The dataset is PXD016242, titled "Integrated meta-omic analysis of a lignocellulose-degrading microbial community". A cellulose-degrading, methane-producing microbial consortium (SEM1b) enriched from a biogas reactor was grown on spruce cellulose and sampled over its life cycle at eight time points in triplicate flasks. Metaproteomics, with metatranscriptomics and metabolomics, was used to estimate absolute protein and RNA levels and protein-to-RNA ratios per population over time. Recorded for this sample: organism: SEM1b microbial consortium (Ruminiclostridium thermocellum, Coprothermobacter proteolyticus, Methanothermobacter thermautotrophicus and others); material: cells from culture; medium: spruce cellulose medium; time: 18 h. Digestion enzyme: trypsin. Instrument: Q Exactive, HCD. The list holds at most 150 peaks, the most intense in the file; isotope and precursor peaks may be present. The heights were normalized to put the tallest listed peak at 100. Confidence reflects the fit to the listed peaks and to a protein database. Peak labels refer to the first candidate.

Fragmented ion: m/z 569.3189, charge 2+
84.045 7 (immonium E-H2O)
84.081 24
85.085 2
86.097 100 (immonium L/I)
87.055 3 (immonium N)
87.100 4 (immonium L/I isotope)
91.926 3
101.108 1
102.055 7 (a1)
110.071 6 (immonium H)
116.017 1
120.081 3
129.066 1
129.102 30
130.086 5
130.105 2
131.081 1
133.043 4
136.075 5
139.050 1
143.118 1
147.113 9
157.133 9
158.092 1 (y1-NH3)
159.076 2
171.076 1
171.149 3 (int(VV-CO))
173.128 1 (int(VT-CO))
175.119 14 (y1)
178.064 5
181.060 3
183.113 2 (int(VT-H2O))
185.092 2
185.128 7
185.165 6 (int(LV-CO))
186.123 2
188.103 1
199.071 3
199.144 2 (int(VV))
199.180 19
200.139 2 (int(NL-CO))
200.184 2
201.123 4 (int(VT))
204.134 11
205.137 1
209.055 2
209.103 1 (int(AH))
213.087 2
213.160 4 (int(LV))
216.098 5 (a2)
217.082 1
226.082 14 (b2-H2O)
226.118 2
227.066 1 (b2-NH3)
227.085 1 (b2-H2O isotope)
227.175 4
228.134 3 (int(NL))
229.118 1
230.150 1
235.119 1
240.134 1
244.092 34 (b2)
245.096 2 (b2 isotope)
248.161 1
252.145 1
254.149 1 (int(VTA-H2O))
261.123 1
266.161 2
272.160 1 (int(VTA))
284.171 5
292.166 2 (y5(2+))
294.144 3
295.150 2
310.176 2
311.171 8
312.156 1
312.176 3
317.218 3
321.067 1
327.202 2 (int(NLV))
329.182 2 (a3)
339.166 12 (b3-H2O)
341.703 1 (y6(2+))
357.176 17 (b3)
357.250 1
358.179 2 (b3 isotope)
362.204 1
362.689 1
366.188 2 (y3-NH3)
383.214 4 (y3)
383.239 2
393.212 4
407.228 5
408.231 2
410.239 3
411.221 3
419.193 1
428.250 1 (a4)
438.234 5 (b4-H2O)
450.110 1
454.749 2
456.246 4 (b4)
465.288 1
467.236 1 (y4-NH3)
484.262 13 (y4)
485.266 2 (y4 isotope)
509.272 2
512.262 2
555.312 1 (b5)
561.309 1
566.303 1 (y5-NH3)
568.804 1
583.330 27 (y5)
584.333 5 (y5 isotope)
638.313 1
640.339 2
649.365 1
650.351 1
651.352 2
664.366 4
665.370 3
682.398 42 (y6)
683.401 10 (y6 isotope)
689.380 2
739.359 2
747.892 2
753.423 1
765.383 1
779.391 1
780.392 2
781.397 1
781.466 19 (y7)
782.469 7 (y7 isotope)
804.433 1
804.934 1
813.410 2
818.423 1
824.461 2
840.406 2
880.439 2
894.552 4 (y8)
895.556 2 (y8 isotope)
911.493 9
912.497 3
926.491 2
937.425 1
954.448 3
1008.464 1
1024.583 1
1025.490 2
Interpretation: ENLVVVTAHR
P(correct): 0.90
Modifications: none; Chemical formula: C49H84N16O15; Theoretical neutral mass: 1136.6302 Da; Precursor mass error: -6.1 ppm; Matched intensity: 58%; Backbone bonds with an ion: 7 of 9; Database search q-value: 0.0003; Source protein: UDP-N-acetylglucosamine 2-epimerase (non-hydrolyzing) (COPRO5265_0718, B5Y8G9)